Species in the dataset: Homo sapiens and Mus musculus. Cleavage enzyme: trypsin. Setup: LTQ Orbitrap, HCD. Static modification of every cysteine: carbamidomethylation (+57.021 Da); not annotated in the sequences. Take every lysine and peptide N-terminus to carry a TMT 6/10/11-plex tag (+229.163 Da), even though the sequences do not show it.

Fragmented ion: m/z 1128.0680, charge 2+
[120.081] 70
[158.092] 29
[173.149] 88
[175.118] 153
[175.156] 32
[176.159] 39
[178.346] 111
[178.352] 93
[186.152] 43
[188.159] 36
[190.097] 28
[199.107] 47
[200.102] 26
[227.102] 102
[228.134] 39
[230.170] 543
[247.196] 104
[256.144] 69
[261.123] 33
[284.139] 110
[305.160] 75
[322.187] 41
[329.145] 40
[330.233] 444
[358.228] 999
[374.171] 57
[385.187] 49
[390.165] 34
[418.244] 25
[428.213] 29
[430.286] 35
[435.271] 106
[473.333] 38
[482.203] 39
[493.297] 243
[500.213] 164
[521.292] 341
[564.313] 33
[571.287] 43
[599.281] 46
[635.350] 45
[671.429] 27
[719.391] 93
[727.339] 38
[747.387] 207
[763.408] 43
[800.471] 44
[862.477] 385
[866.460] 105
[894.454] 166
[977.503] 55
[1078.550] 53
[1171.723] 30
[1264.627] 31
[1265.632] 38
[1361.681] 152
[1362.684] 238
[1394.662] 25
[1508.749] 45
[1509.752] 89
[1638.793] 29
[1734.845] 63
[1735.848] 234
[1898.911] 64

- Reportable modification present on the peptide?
  None to report.

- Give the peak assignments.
  imm. F 120.08
y1-17 158.09
y1 175.12
int. PE-28 199.11
int. QA 200.10
int. PE 227.10
int. VQ 228.13
tag ion 230.17
int. PW-28 256.14
int. YP 261.12
int. PW 284.14
y2-17 305.16
y2 322.19
int. QAE 329.15
a1 330.23
b1 358.23
int. PEF 374.17
int. PWT 385.19
int. YPE 390.17
y3-17 418.24
int. VQAE 428.21
y3 435.27
a2 493.30
int. PWTD 500.21
b2 521.29
y4 564.31
int. PWTDV 599.28
y5 635.35
a4 719.39
int. PWTDVQ 727.34
b4 747.39
y6 763.41
y7 862.48
a5 866.46
b5 894.45
y8 977.50
y9 1078.55
y10 1264.63
y10+i 1265.63
y11 1361.68
y11+i 1362.68
y12 1508.75
y14 1734.85

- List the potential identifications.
    QYPEFPWTDVQAEIFR (near certain, 99%)